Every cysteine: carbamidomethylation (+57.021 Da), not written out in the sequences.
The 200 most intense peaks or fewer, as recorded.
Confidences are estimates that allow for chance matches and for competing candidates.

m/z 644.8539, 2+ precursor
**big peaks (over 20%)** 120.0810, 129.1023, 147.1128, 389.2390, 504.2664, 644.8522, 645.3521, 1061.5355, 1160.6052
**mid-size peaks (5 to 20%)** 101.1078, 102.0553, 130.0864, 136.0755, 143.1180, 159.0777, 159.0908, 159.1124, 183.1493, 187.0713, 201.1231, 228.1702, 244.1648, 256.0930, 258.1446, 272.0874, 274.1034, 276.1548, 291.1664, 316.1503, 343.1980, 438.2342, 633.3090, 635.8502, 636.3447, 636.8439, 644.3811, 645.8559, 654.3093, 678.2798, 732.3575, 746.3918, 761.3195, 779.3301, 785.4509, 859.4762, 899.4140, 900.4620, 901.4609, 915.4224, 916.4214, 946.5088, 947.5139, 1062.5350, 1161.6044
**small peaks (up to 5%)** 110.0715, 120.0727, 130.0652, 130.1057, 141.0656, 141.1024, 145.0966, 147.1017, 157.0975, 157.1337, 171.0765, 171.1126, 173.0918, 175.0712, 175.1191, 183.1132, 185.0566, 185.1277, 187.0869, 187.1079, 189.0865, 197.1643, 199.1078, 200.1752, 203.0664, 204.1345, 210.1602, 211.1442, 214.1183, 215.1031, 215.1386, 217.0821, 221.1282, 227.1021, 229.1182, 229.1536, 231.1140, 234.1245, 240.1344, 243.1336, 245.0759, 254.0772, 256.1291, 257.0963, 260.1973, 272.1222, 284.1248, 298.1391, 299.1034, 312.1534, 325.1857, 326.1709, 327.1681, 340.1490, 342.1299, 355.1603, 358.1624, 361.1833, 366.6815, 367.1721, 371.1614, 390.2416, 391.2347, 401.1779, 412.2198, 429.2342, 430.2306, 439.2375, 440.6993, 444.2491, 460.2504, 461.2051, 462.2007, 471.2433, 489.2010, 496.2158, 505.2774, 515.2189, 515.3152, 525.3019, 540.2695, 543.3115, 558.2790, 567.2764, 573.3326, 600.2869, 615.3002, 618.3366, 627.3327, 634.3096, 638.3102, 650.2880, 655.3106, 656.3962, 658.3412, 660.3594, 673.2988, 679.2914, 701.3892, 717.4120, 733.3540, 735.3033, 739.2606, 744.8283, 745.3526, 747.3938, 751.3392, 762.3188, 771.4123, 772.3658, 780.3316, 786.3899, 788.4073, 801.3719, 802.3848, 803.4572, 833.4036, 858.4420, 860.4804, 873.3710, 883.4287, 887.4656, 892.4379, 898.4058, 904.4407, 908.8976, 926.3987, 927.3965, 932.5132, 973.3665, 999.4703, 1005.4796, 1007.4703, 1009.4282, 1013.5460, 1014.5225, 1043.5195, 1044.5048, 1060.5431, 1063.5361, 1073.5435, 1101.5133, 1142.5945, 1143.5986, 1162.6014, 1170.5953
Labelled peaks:
147.1128  y1
276.1548  y2
389.2390  y3
504.2664  y4
633.3090  y5
746.3918  y6
859.4762  y7
946.5088  y8
1061.5355  y9
1160.6052  y10
228.1702  b2
343.1980  b3
430.2306  b4
543.3115  b5
656.3962  b6
900.4620  b8
1013.5460  b9
1142.5945  b10
129.1023  y1-H2O
130.0864  y1-NH3
258.1446  y2-H2O
615.3002  y5-H2O
1043.5195  y9-H2O
1044.5048  y9-NH3
210.1602  b2-H2O
211.1442  b2-NH3
325.1857  b3-H2O
326.1709  b3-NH3
412.2198  b4-H2O
525.3019  b5-H2O
101.1078  a1
200.1752  a2
515.3152  a5
635.8502  precursor-H2O++
636.3447  precursor-NH3++
644.8522  precursor++
175.0712  int. DS-CO
183.1132  int. SL-H2O
185.0566  int. DS-H2O
187.1079  int. VD-CO
201.1231  int. SL
203.0664  int. DS
215.1031  int. VD
215.1386  int. LE-CO
217.0821  int. EN[Deamidated]-CO
229.1182  int. N[Deamidated]L
243.1336  int. LE
245.0759  int. EN[Deamidated]
298.1391  int. DSL-H2O
316.1503  int. DSL
340.1490  int. LEN[Deamidated]-H2O
358.1624  int. LEN[Deamidated]
429.2342  int. DSLL
471.2433  int. LLEN[Deamidated]
102.0553  imm(E)
130.1057  y1-H2O M+1
390.2416  y3 M+1
634.3096  y5 M+1
636.8439  precursor-NH3++ M+1
645.3521  precursor++ M+1
645.8559  precursor++ M+2
747.3938  y6 M+1
860.4804  y7 M+1
901.4609  b8 M+1
947.5139  y8 M+1
1062.5350  y9 M+1
1063.5361  y9 M+2
1143.5986  b10 M+1
1161.6044  y10 M+1
1162.6014  y10 M+2
Hits:
1. KVDSLLEN[Deamidated]LEK | very high
Chemical formula: C56H97N13O21
Monoisotopic mass: 1287.6922 Da
Error: +0.8 ppm
Explained intensity: 65%
Cleavages seen: 10 of 10
Measured neutral mass: 1287.693 Da

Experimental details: Species sampled: Homo sapiens. Sample details: run type: fraction series; strain: Hep3B; material: cells; health: hepatocellular carcinoma; method: Q Exactive, data-dependent LC-MS/MS; fraction: fraction 23. The fragments were produced by HCD.